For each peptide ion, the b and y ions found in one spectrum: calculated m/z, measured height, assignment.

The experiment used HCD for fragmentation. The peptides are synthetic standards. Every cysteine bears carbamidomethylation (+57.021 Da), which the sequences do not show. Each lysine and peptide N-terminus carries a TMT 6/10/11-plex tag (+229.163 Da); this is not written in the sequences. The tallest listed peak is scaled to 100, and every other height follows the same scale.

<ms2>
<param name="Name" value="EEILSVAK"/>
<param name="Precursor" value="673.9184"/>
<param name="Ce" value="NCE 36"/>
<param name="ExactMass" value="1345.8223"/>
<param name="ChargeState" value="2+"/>
<peak_mz>488.255 633.413 601.339 447.313 714.424 746.497 376.276 801.456 359.213 546.381 859.581 988.624 900.524 971.561</peak_mz>
<intensity>100 80 76 67 63 63 51 47 46 29 29 26 24 24</intensity>
<label>"b2+" "y4+" "b3+" "y2+" "b4+" "y5+" "y1+" "b5+" "b1+" "y3+" "y6+" "y7+" "b6+" "b7+"</label>
</ms2>

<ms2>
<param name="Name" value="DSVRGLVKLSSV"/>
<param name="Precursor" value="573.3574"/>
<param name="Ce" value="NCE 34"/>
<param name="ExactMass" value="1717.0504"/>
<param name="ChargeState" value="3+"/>
<peak_mz>687.438 344.203 345.197 205.118 762.492 531.298 432.229 1031.666 861.561 372.714 643.922 657.419 118.086 292.150 594.387 429.256 757.477 974.645 405.234 478.790 800.993</peak_mz>
<intensity>100 65 62 33 29 27 22 18 15 12 11 11 10 9 9 8 6 5 4 4 4</intensity>
<label>"y11++" "b4++" "b1+" "y2+" "y5+" "b3+" "b2+" "y8+" "y6+" "b5++" "y10++" "b8++" "y1+" "y3+" "y9++" "b6++" "b10++" "y7+" "y4+" "b7++" "b11++"</label>
</ms2>

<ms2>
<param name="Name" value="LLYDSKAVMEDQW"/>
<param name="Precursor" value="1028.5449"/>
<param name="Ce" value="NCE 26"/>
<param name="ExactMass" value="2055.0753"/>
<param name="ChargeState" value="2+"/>
<peak_mz>862.471 926.500 734.429 674.916 804.957 740.436 343.254 456.338 1322.661 619.402 625.381 589.863 708.266 333.156 448.183 1178.719 1348.824 577.225 807.334 821.461 878.371 1249.756</peak_mz>
<intensity>100 53 38 24 24 19 15 13 8 7 7 5 5 4 2 2 2 1 1 1 1 1</intensity>
<label>"b11++" "b12++" "b4+" "b8++" "b10++" "b9++" "b1+" "b2+" "y9+" "b3+" "b7++" "b6++" "y5+" "y2+" "y3+" "b6+" "b8+" "y4+" "y6+" "b5+" "y7+" "b7+"</label>
</ms2>

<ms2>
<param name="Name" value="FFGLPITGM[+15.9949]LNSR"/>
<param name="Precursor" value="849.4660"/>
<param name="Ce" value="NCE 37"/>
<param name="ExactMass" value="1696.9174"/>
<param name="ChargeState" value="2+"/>
<peak_mz>694.413 581.328 377.239 524.307 175.119 904.549 489.278 1004.519 262.151 1005.597 1062.619 376.194 791.465</peak_mz>
<intensity>100 86 79 36 21 18 11 11 7 7 7 4 4</intensity>
<label>"b4+" "b3+" "b1+" "b2+" "y1+" "b6+" "y4+" "y9+" "y2+" "b7+" "b8+" "y3+" "b5+"</label>
</ms2>

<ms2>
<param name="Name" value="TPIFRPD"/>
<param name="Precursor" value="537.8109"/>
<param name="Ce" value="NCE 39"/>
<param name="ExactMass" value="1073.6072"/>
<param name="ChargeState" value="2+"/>
<peak_mz>744.404 231.098 331.218 541.355 422.766 688.423 471.292 534.267 647.351 387.199 372.706 428.271</peak_mz>
<intensity>100 77 76 64 52 25 13 12 7 6 3 2</intensity>
<label>"y6+" "y2+" "b1+" "b3+" "b5++" "b4+" "b6++" "y4+" "y5+" "y3+" "y6++" "b2+"</label>
</ms2>

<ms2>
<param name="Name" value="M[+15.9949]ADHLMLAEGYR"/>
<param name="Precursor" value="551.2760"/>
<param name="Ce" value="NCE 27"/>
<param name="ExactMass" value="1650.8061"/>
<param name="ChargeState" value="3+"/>
<peak_mz>350.668 407.210 472.730 839.408 595.283 708.367 529.272 700.329 524.246 395.204 563.270 564.791 952.492 175.119 629.312 657.823 476.750 813.413</peak_mz>
<intensity>100 81 41 38 35 34 20 19 15 12 9 7 7 4 3 2 1 1</intensity>
<label>"b4++" "b5++" "b6++" "y7+" "y5+" "y6+" "b7++" "b4+" "y4+" "y3+" "b3+" "b8++" "y8+" "y1+" "b9++" "b10++" "y8++" "b5+"</label>
</ms2>

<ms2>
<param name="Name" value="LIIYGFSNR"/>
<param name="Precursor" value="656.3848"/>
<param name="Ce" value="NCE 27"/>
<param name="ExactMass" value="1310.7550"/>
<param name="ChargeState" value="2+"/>
<peak_mz>343.254 456.338 569.422 969.515 175.119 743.347 856.431 580.284 732.486 789.507 936.576 1137.651 1023.608 376.194 289.162 523.262</peak_mz>
<intensity>100 69 46 39 36 28 26 20 17 12 10 10 7 5 4 4</intensity>
<label>"b1+" "b2+" "b3+" "y8+" "y1+" "y6+" "y7+" "y5+" "b4+" "b5+" "b6+" "b8+" "b7+" "y3+" "y2+" "y4+"</label>
</ms2>

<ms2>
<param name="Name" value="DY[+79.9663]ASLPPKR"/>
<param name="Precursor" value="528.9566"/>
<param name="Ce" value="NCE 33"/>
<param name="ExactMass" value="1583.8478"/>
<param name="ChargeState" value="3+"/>
<peak_mz>363.745 859.380 705.875 746.296 175.119 420.287 620.836 726.482 315.218 345.197 659.264 629.430 499.321</peak_mz>
<intensity>100 21 16 15 13 8 8 6 5 5 4 3 2</intensity>
<label>"y4++" "b5+" "b8++" "b4+" "y1+" "y5++" "y8++" "y4+" "y3++" "b1+" "b3+" "y3+" "y7++"</label>
</ms2>

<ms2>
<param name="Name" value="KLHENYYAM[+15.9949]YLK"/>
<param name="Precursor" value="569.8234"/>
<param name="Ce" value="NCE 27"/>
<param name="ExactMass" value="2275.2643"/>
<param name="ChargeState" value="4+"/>
<peak_mz>376.276 739.414 489.360 493.278 652.423 622.364 812.932 542.290 703.895 415.245 469.599 540.832 400.233 894.463 799.459 360.890 870.496 245.184 326.715 419.289 435.751 483.810 596.645</peak_mz>
<intensity>100 88 73 65 61 55 53 47 43 29 26 16 14 13 10 7 6 5 4 3 3 3 2</intensity>
<label>"y1+" "b8++" "y2+" "b8+++" "y3+" "b6++" "b9++" "b9+++" "b7++" "b6+++" "b7+++" "b5++" "y4++" "b10++" "y4+" "b5+++" "y5+" "y2++" "y3++" "b3++" "y5++" "b4++" "b10+++"</label>
</ms2>

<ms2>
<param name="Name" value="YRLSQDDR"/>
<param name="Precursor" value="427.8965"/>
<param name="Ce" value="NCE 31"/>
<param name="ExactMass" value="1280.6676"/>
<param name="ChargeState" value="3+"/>
<peak_mz>496.772 175.119 290.146 554.285 620.263 275.171 405.173 393.234 439.258 533.231 733.348 375.229 331.713 662.419</peak_mz>
<intensity>100 76 73 55 13 10 9 6 6 5 5 3 2 2</intensity>
<label>"b6++" "y1+" "y2+" "b7++" "y5+" "b2++" "y3+" "b1+" "b5++" "y4+" "y6+" "b4++" "b3++" "b3+"</label>
</ms2>

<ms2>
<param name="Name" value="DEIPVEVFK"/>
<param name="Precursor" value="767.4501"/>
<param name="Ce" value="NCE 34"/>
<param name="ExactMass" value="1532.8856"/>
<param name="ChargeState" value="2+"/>
<peak_mz>474.240 947.576 587.324 376.276 523.344 345.197 622.413 751.455 912.488 783.445 1011.556 1060.660 684.377 850.524 1189.703 1158.624</peak_mz>
<intensity>100 78 74 27 25 23 20 14 14 8 8 8 5 4 4 3</intensity>
<label>"b2+" "y6+" "b3+" "y1+" "y2+" "b1+" "y3+" "y4+" "b6+" "b5+" "b7+" "y7+" "b4+" "y5+" "y8+" "b8+"</label>
</ms2>